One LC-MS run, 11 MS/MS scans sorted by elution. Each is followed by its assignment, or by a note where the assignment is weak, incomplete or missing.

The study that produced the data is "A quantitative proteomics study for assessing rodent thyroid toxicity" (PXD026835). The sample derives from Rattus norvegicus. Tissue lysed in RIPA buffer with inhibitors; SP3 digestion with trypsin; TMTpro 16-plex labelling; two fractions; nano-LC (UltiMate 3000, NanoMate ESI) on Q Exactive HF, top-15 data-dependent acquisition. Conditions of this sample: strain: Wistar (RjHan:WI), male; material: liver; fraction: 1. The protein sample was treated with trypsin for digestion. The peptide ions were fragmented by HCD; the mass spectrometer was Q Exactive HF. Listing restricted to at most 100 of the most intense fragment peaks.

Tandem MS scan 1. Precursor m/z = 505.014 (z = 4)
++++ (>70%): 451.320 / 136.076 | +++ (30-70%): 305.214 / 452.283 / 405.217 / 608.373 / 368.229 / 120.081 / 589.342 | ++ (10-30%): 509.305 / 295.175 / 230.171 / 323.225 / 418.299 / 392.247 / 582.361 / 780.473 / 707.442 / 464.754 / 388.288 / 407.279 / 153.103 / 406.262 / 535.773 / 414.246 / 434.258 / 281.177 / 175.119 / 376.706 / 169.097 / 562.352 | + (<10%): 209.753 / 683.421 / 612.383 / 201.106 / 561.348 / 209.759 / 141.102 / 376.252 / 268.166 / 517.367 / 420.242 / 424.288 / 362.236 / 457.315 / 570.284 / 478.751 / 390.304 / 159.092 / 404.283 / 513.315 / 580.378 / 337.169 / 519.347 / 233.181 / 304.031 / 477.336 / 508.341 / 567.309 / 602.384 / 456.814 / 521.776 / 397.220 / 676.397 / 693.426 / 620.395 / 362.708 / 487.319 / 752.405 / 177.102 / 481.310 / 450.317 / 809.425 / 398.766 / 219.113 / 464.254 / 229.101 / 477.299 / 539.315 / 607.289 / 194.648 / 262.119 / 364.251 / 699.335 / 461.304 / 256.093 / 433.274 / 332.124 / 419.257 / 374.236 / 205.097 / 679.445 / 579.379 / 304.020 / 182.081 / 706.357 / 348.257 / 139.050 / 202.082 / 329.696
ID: [+304.2071]-FHYGFNSNYMK[+304.2071] isolated at M+1 (high, 99%)
Molecular formula: C82[13C]14H136N18[15N]4O23S
Intensity explained: 44%
Fragment matches: F immonium = 120.081, Y immonium = 136.076, int GF-CO = 177.102, int NS = 202.082, int GF = 205.097, int FN = 262.119, b2 2+ = 295.175, intact tag = 305.214, b3 2+ = 376.706, b4 2+ = 405.217, a1 = 424.288, y1 = 451.320, b1 = 452.283, b5 2+ = 478.751, b6 2+ = 535.773, a2 = 561.348, a2 isotope = 562.352, b7-H2O 2+ = 570.284, y2 = 582.361, b2 = 589.342, b3 = 752.405, b4 = 809.425

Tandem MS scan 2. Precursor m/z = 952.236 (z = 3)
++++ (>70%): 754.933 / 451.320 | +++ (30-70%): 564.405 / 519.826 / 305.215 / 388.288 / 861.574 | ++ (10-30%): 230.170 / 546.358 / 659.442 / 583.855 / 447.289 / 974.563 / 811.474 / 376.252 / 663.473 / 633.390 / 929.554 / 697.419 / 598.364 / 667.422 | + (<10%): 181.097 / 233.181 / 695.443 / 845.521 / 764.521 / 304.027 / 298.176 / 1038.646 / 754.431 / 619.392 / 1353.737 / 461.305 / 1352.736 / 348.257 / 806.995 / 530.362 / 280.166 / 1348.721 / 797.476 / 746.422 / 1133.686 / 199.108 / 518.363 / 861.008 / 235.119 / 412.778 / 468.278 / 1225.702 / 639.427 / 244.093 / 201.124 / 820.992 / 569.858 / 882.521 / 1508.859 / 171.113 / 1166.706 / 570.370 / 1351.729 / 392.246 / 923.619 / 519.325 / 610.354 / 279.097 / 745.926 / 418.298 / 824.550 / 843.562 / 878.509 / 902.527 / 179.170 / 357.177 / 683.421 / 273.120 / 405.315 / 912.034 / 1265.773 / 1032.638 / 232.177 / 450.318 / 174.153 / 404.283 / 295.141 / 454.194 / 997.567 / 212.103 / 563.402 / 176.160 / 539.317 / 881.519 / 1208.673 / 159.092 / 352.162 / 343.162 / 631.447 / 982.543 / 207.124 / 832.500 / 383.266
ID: [+304.2071]-SK[+304.2071]VDQVQDIVTGNPTVIK[+304.2071] isolated at M+1 (high, 99%)
Molecular formula: C108[13C]21H220N26[15N]6O38
Intensity explained: 57%
Fragment matches: int PT-CO = 171.113, int PT-H2O = 181.097, int PT = 199.108, int VT = 201.124, int NP = 212.103, int DQ = 244.093, int TGN = 273.120, int PTV-H2O = 280.166, int PTV = 298.176, intact tag = 305.215, int VDQ = 343.162, int QDI = 357.177, b1 = 392.246, b2 2+ = 412.778, y1 = 451.320, b4 2+ = 519.826, y2 = 564.405, b5 2+ = 583.855, b6 2+ = 633.390, y3 = 663.473, b7 2+ = 697.419, b8-H2O 2+ = 745.926, b8-NH3 2+ = 746.422, b8 2+ = 754.933, y4 = 764.521, b9 2+ = 811.474, b2 = 824.550, y5-H2O = 843.562, b10 2+ = 861.008, y5 = 861.574, b11-H2O 2+ = 902.527, b3 = 923.619, y7 = 1032.638, b4 = 1038.646, y8 = 1133.686, b5 = 1166.706, b6 = 1265.773, b8 = 1508.859

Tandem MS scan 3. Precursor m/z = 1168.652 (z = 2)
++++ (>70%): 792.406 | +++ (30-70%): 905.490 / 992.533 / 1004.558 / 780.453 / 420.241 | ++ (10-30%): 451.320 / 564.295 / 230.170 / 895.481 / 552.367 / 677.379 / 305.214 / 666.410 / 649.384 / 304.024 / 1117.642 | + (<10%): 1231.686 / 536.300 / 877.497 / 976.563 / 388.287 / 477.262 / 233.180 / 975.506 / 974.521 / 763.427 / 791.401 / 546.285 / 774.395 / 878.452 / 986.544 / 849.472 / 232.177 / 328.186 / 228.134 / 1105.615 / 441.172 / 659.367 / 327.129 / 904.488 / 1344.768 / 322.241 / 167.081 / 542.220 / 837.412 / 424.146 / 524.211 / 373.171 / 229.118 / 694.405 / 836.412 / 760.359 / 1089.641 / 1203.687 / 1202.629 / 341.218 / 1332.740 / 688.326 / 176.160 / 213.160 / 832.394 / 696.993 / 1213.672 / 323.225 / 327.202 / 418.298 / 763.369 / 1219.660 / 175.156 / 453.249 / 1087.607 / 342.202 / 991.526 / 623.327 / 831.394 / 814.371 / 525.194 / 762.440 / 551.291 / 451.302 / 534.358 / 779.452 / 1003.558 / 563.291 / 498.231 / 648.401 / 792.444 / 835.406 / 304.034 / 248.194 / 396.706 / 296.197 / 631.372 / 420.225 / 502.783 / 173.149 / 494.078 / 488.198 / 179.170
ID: [+304.2071]-DGSIDLVINLPN[+0.9840]NNTK[+304.2071] (high, 98%)
Molecular formula: C89[13C]14H172N22[15N]4O34
Intensity explained: 83%
Fragment matches: int LV = 213.160, int IN = 228.134, int ID = 229.118, intact tag = 305.214, int PN[+0.9840]N = 327.129, int VIN = 327.202, int DLV = 328.186, int INL = 341.218, int IDL = 342.202, int GSID = 373.171, b1 = 420.241, int PN[+0.9840]NN = 441.172, y1 = 451.320, b2 = 477.262, y2-H2O = 534.358, a3 = 536.300, int PN[+0.9840]NNT = 542.220, b3-H2O = 546.285, y2 = 552.367, b3 = 564.295, y3-H2O = 648.401, y3-NH3 = 649.384, b4-H2O = 659.367, y3 = 666.410, b4 = 677.379, y4-H2O = 762.440, y4-NH3 = 763.427, b5-H2O = 774.395, y4 = 780.453, b5 = 792.406, a6 = 877.497, y5-NH3 = 878.452, y5 = 895.481, b6 = 905.490, y6-H2O = 974.521, y6-NH3 = 975.506, a7 = 976.563, b7-H2O = 986.544, y6 = 992.533, b7 = 1004.558, y7-H2O = 1087.607, a8 = 1089.641, y7 = 1105.615, b8 = 1117.642, y8-NH3 = 1202.629, a9 = 1203.687, b9-H2O = 1213.672, y8 = 1219.660, b9 = 1231.686, y9 = 1332.740, b10 = 1344.768

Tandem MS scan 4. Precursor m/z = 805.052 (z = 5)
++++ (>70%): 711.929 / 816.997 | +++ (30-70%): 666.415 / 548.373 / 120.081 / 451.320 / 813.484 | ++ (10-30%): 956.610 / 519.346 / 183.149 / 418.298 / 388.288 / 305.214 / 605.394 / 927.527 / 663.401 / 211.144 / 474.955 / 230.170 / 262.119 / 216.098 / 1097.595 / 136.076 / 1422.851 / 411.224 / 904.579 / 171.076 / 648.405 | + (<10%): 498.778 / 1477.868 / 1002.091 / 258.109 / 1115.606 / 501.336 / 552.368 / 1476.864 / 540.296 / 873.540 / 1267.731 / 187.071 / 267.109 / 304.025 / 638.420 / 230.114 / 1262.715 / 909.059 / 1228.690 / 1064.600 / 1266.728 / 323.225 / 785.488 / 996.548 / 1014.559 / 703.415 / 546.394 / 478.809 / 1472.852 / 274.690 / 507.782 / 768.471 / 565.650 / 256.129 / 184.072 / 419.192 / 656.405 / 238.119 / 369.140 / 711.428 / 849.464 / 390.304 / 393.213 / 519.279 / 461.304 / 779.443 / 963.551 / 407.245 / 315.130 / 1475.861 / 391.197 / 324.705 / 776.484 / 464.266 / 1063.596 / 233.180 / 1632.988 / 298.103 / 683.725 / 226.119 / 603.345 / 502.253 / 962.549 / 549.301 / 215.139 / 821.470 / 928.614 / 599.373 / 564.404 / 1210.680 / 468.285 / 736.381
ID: [+304.2071]-LTFFNSTLNTSGLSTQGEALPIPGAHRPGVVTK[+304.2071] isolated at M+2 (high, 98%)
Molecular formula: C168[13C]14H294N44[15N]4O53
Intensity explained: 64%
Fragment matches: F immonium = 120.081, int LP-CO = 183.149, int GE = 187.071, int LP = 211.144, int TL = 215.139, int NT = 216.098, int PGA = 226.119, int TQ = 230.114, int GEA = 258.109, int FN = 262.119, intact tag = 305.214, int QGE = 315.130, a1 = 390.304, int EALP = 411.224, b1 = 418.298, y1 = 451.320, y11 3+ = 474.955, b2-H2O = 501.336, int PGAHR = 519.279, b2 = 519.346, y2 = 552.368, y8 2+ = 599.373, a3 = 638.420, b3-H2O = 648.405, y10 2+ = 663.401, b3 = 666.415, y11-NH3 2+ = 703.415, y11 2+ = 711.929, y12 2+ = 768.471, a4 = 785.488, b4 = 813.484, y13 2+ = 816.997, y14 2+ = 873.540, y6 = 904.579, y15 2+ = 909.059, b5 = 927.527, b6-H2O = 996.548, y17 2+ = 1002.091, b6 = 1014.559, b7-H2O = 1097.595, b7 = 1115.606, b8-H2O = 1210.680, b8 = 1228.690, y11 = 1422.851, y13 = 1632.988

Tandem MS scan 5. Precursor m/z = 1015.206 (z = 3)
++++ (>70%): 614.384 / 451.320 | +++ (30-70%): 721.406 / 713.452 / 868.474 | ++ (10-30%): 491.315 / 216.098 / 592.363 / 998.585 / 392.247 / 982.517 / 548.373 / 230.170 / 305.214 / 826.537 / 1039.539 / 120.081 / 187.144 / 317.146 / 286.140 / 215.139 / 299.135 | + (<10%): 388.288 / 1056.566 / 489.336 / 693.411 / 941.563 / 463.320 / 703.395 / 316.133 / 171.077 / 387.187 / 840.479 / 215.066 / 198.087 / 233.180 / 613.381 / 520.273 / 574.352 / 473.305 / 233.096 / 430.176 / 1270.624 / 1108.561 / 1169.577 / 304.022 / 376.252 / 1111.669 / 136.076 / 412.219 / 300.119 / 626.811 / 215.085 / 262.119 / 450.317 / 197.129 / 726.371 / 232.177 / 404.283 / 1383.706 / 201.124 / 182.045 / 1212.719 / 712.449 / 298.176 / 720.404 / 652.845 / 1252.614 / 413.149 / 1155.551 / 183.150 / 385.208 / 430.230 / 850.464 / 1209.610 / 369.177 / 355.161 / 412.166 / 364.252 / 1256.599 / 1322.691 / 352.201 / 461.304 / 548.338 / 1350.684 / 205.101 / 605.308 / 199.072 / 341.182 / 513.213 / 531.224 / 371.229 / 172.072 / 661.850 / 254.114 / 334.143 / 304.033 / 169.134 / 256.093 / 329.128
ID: [+304.2071]-SVTEFNGDTITNTM[+15.9949]TLGDIVYK[+304.2071] (fairly high, 90%)
Molecular formula: C121[13C]14H217N27[15N]4O45S
Intensity explained: 72%
Fragment matches: F immonium = 120.081, Y immonium = 136.076, int NG = 172.072, int TI-CO = 187.144, int TI-H2O = 197.129, int TN-H2O = 198.087, int VT = 201.124, int TI = 215.139, int TN = 216.098, int FN = 262.119, int LGD = 286.140, int TNT-H2O = 299.135, intact tag = 305.214, int TNT = 317.146, a1 = 364.252, int GDIV = 385.208, int GDTI = 387.187, b1 = 392.247, int TITN = 430.230, y1 = 451.320, a2 = 463.320, b2-H2O = 473.305, b2 = 491.315, b3-H2O = 574.352, b3 = 592.363, y2 = 614.384, a4 = 693.411, b4-H2O = 703.395, y3 = 713.452, b4 = 721.406, y4 = 826.537, a5 = 840.479, b5-H2O = 850.464, b5 = 868.474, y5 = 941.563, b6 = 982.517, y6 = 998.585, b7 = 1039.539, y7 = 1111.669, y8 = 1212.719, b10-H2O = 1350.684

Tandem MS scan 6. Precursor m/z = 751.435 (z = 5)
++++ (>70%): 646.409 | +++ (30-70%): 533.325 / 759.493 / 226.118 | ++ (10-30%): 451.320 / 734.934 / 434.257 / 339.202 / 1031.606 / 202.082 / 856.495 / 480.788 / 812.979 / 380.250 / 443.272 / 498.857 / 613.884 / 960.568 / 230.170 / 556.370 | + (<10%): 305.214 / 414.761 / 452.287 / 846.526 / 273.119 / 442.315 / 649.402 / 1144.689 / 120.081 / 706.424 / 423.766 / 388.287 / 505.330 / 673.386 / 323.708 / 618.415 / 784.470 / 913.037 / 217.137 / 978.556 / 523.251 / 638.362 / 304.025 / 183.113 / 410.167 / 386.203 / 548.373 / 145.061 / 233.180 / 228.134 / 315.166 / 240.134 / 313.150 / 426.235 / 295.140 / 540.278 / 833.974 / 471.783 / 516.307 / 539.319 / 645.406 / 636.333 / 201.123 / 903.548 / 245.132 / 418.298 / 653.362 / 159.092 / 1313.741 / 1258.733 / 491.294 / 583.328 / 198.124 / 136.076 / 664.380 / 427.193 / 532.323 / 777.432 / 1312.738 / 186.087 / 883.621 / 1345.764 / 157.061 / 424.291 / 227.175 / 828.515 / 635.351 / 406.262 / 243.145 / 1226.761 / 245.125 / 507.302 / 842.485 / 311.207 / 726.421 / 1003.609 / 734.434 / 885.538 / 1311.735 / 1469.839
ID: [+304.2071]-EVILSGGAINSPQLLMLSGVGNADDLK[+304.2071]K[+304.2071] isolated at M+1 (high, 99%)
Molecular formula: C147[13C]21H286N36[15N]6O50S
Intensity explained: 75%
Fragment matches: int SG = 145.061, int LS-H2O = 183.113, int NA = 186.087, int PQ-CO = 198.124, int LS = 201.123, int NS = 202.082, int LM-CO = 217.137, int PQ = 226.118, int IL = 227.175, int IN = 228.134, int LM = 245.132, int SGGA = 273.119, int SPQ-H2O = 295.140, intact tag = 305.214, int SPQ = 313.150, int INS = 315.166, int PQL = 339.202, int AINS = 386.203, a1 = 406.262, int SPQL = 426.235, int NSPQ = 427.193, b1 = 434.257, y2 2+ = 442.315, y1 = 451.320, int PQLL = 452.287, y3 2+ = 498.857, a2 = 505.330, b2 = 533.325, y4 2+ = 556.370, int PQLLM = 583.328, y5 2+ = 613.884, a3 = 618.415, b3 = 646.409, y6 2+ = 649.402, y7 2+ = 706.424, y8-NH3 2+ = 726.421, y8 2+ = 734.934, b4 = 759.493, y9 2+ = 784.470, y10 2+ = 812.979, b5-H2O = 828.515, b5 = 846.526, y11 2+ = 856.495, y2 = 883.621, b6-H2O = 885.538, b6 = 903.548, y12 2+ = 913.037, b7 = 960.568, y13 2+ = 978.556, a8 = 1003.609, b8 = 1031.606, b9 = 1144.689, y5 = 1226.761, b10 = 1258.733, b11 = 1345.764

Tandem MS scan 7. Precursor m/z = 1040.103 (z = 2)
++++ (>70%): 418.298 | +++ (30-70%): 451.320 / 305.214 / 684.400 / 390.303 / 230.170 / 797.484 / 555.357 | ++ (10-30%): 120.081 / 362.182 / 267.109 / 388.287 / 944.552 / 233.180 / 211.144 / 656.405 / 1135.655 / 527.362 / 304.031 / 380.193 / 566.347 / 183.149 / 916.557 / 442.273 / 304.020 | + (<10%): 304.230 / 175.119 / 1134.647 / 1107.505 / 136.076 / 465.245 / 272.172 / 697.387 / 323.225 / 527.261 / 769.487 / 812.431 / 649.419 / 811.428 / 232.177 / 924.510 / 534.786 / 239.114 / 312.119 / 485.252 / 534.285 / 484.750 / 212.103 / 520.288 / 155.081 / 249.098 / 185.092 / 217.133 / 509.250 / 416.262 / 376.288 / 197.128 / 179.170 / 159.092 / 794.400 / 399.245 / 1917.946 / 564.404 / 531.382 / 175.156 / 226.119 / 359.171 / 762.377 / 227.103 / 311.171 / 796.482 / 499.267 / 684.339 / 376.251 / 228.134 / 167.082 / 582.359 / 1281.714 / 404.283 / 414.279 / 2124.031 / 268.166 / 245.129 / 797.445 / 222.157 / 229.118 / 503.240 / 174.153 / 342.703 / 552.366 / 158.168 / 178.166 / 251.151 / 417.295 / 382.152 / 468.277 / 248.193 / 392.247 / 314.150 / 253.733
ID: [+304.2071]-IHELFPLLNMDK[+304.2071] isolated at M+1 (high, 99%)
Molecular formula: C84[13C]14H158N18[15N]4O24S
Intensity explained: 67%
Fragment matches: F immonium = 120.081, int PL-CO = 183.149, int PL = 211.144, int FP-CO = 217.133, int LN = 228.134, int HE-CO = 239.114, int FP = 245.129, int HE-H2O = 249.098, int HE = 267.109, intact tag = 305.214, int LNM = 359.171, int HEL-H2O = 362.182, int HEL = 380.193, a1 = 390.303, b1 = 418.298, y1 = 451.320, int HELF = 527.261, a2 = 527.362, b2 = 555.357, y2 = 566.347, a3 = 656.405, int PLLNMD = 684.339, b3 = 684.400, y3 = 697.387, a4 = 769.487, y4-NH3 = 794.400, b4 = 797.484, y4 = 811.428, y4 isotope = 812.431, a5 = 916.557, y5 = 924.510, b5 = 944.552, y7 = 1134.647, y7 isotope = 1135.655, y8 = 1281.714

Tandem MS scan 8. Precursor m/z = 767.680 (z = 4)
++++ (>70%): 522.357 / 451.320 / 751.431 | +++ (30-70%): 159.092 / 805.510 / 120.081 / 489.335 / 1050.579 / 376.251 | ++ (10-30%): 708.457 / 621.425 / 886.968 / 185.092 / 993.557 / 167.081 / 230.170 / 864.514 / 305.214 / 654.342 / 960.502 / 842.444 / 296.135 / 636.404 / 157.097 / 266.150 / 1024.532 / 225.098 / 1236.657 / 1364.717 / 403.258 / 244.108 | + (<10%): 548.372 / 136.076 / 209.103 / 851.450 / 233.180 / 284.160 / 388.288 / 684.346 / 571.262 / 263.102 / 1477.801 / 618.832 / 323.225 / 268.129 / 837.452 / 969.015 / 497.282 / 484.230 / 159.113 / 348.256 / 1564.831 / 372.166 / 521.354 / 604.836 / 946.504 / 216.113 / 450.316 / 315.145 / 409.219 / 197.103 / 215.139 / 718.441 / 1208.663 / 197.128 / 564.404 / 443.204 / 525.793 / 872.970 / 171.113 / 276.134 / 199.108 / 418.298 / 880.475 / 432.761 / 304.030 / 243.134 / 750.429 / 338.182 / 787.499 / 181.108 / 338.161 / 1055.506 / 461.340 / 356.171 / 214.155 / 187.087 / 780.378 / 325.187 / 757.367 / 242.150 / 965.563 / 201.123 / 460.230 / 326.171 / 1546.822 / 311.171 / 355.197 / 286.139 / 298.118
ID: [+304.2071]-AIFDLEGWQISHAFQITPSVAK[+304.2071] isolated at M+1 (high, 99%)
Molecular formula: C131[13C]14H222N30[15N]4O38
Intensity explained: 82%
Fragment matches: F immonium = 120.081, int PS-CO = 157.097, W immonium = 159.092, int PS-H2O = 167.081, int VA = 171.113, int HA-CO = 181.108, int PS = 185.092, int SH-CO = 197.103, int IT-H2O = 197.128, int TP = 199.108, int IS = 201.123, int HA = 209.103, int QI-CO = 214.155, int IT = 215.139, int GW-CO = 216.113, int SH = 225.098, int QI = 242.150, int LE = 243.134, int GW = 244.108, int FD = 263.102, int PSV-H2O = 266.150, int TPS-H2O = 268.129, int FQ = 276.134, int PSV = 284.160, int TPS = 286.139, int SHA = 296.135, intact tag = 305.214, int WQ = 315.145, int ISH = 338.182, a1 = 348.256, int PSVA = 355.197, int HAF = 356.171, int GWQ = 372.166, b1 = 376.251, y5 2+ = 403.258, int ISHA = 409.219, int SHAF = 443.204, y1 = 451.320, a2 = 461.340, int HAFQ = 484.230, b2 = 489.335, y2 = 522.357, y3 = 621.425, b3 = 636.404, y4 = 708.457, b4 = 751.431, y5-H2O = 787.499, y5 = 805.510, b12-H2O 2+ = 842.444, b12 2+ = 851.450, b5 = 864.514, b13 2+ = 886.968, b14 2+ = 960.502, a6 = 965.563, b6 = 993.557, b15 2+ = 1024.532, b7 = 1050.579, a8 = 1208.663, b8 = 1236.657, b9 = 1364.717, b10 = 1477.801, b11-H2O = 1546.822, b11 = 1564.831

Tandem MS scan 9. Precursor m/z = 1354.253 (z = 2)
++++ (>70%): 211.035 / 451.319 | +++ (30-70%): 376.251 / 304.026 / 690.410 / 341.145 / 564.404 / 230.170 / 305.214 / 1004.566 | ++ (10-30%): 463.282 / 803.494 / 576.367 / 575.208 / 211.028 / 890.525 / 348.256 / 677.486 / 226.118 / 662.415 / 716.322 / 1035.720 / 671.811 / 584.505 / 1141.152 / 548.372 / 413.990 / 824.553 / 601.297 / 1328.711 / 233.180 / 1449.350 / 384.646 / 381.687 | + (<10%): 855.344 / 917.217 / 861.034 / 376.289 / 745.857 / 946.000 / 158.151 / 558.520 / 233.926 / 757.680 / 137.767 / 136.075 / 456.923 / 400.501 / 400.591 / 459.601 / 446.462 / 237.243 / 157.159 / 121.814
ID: [+304.2071]-ASLNLSNPQDFIDYFLIK[+304.2071] isolated at M+1 (high, 98%)
Molecular formula: C114[13C]14H198N24[15N]4O35
Intensity explained: 51%
Fragment matches: Y immonium = 136.075, intact tag = 305.214, int PQD = 341.145, a1 = 348.256, b1 = 376.251, y1 = 451.319, b2 = 463.282, a3 = 548.372, y2 = 564.404, b3 = 576.367, int PQDFI = 601.297, a4 = 662.415, y3 = 677.486, b4 = 690.410, int PQDFID = 716.322, b5 = 803.494, y4 = 824.553, b6 = 890.525, b7 = 1004.566

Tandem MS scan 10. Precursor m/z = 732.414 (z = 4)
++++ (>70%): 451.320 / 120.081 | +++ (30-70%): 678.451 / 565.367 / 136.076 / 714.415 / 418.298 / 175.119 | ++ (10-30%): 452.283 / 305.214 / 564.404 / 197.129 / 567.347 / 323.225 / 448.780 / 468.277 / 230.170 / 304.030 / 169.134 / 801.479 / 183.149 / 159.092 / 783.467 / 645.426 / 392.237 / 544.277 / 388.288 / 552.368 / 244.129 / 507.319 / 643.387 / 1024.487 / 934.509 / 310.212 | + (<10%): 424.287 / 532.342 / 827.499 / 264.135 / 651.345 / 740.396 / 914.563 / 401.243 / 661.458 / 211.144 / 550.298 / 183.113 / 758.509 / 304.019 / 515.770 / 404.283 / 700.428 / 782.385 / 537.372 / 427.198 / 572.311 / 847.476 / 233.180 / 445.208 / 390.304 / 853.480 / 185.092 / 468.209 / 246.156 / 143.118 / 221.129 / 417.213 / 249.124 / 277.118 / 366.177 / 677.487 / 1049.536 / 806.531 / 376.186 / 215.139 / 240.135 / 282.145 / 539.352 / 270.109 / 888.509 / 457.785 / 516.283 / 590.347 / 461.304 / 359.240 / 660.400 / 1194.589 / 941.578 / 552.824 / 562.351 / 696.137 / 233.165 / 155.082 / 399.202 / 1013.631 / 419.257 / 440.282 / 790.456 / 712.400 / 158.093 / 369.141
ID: [+304.2071]-FILPPSYVPVILSGLGGQMTFIDR isolated at M+2 (fairly high, 90%)
Molecular formula: C132[13C]7H219N29[15N]2O35S
Intensity explained: 35%
Fragment matches: F immonium = 120.081, Y immonium = 136.076, y1-NH3 = 158.093, y1 = 175.119, int PPS-H2O = 264.135, int PPS = 282.145, intact tag = 305.214, int PVI = 310.212, int FID = 376.186, a1 = 424.287, int PPSY = 445.208, b1 = 452.283, a2 = 537.372, int PPSYV = 544.277, y4 = 550.298, b2 = 565.367, int PVILSG = 567.347, y5 = 651.345, b3 = 678.451, y6 = 782.385, b6-H2O = 941.578, y9 = 1024.487, y11 = 1194.589

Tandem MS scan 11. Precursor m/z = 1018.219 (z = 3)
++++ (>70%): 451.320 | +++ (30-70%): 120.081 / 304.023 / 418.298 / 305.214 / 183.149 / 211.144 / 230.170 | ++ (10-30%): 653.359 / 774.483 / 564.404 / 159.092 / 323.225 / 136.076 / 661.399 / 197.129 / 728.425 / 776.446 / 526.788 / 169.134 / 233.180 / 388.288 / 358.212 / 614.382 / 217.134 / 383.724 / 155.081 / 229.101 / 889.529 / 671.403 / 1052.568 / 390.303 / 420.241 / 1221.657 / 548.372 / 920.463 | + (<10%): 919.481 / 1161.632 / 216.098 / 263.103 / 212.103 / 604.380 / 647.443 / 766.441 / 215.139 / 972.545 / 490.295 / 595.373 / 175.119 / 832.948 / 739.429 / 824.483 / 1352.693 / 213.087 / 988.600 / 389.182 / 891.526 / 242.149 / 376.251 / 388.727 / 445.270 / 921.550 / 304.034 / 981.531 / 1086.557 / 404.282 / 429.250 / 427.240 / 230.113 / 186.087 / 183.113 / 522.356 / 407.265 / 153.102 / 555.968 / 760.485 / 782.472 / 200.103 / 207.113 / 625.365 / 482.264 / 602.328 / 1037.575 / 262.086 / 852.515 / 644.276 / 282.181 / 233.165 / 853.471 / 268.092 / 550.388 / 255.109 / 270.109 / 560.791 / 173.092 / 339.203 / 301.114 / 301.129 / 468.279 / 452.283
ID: [+304.2071]-IWGLFDGQM[+15.9949]PLFAITDTEMIK[+304.2071] isolated at M+2 (low, 50%) / [+304.2071]-IWGLFDGQMPLFAITDTEM[+15.9949]IK[+304.2071] isolated at M+2 (very low, 30%)
The fragments leave the site open.
Fragment matches under the best match: F immonium = 120.081, W immonium = 159.092, int DGQ = 301.114, intact tag = 305.214, int PLF = 358.212, a1 = 390.303, b1 = 418.298, int PLFA = 429.250, y1 = 451.320, y2 = 564.404, b2 = 604.380, b3 = 661.399, b4 = 774.483, y4 = 824.483, b5 = 921.550, b8 = 1221.657